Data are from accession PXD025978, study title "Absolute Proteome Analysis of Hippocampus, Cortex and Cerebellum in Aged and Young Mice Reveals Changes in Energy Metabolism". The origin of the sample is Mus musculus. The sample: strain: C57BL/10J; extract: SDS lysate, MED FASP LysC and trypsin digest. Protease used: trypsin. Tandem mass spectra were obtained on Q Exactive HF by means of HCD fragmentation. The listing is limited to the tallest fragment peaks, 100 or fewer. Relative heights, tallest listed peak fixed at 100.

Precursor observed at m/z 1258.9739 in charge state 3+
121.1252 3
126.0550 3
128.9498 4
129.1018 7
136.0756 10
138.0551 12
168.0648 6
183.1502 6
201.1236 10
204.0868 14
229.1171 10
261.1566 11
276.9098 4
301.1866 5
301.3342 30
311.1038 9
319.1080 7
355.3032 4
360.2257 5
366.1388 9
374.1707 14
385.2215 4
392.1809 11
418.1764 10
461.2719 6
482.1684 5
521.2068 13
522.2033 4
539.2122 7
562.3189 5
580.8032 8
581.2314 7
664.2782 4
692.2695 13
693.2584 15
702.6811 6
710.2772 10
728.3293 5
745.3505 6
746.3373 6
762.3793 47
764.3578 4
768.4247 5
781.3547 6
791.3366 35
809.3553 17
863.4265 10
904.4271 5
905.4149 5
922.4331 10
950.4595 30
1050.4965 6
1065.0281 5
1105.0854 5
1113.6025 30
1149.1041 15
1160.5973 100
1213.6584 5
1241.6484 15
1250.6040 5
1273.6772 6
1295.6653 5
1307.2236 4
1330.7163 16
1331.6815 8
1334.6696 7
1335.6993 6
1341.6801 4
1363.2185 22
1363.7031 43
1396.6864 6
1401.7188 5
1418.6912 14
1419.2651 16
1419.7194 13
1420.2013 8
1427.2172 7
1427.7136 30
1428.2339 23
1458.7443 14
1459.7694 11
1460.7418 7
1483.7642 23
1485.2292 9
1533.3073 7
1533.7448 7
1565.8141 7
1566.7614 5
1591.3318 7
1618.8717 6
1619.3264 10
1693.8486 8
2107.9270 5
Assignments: 261.1566 -> y2, 360.2257 -> y3, 461.2719 -> y4, 562.3189 -> y5, 762.3793 -> y7, 863.4265 -> y8, 950.4595 -> y9, 1160.5973 -> y11, 580.8032 -> y11++, 1273.6772 -> y12, 1330.7163 -> y13, 1401.7188 -> y14, 1458.7443 -> y15, 1113.6025 -> y22++, 1149.1041 -> y23++, 1241.6484 -> y25++, 1334.6696 -> y27++, 1363.2185 -> y28++, 1427.2172 -> y29++, 1483.7642 -> y30++, 1533.3073 -> y31++, 229.1171 -> b2, 392.1809 -> b3, 539.2122 -> b4, 710.2772 -> b6, 809.3553 -> b7, 922.4331 -> b8, 1050.4965 -> b9, 129.1018 -> y1-H2O, 745.3505 -> y7-NH3, 1105.0854 -> y22-NH3++, 1418.6912 -> y29-NH3++, 374.1707 -> b3-H2O, 521.2068 -> b4-H2O, 692.2695 -> b6-H2O, 693.2584 -> b6-NH3, 791.3366 -> b7-H2O, 904.4271 -> b8-H2O, 905.4149 -> b8-NH3, 201.1236 -> a2, 781.3547 -> a7, 311.1038 -> internal-YM(ox), 319.1080 -> internal-M(ox)GN, 418.1764 -> internal-M(ox)GNV, 482.1684 -> internal-YM(ox)GN, 136.0756 -> Imm-Y
What it could be:
1. EVYM(ox)GNVIQGGEGQAPTRQATLGAGLPISTPCTTVNK | fairly high
Mods: oxidation on M4; Chemical formula: C160H264N46O55S2; Calculated monoisotopic mass: 3773.8717 Da; Intensity explained: 61%; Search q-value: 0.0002; Precursor neutral mass: 3773.900 Da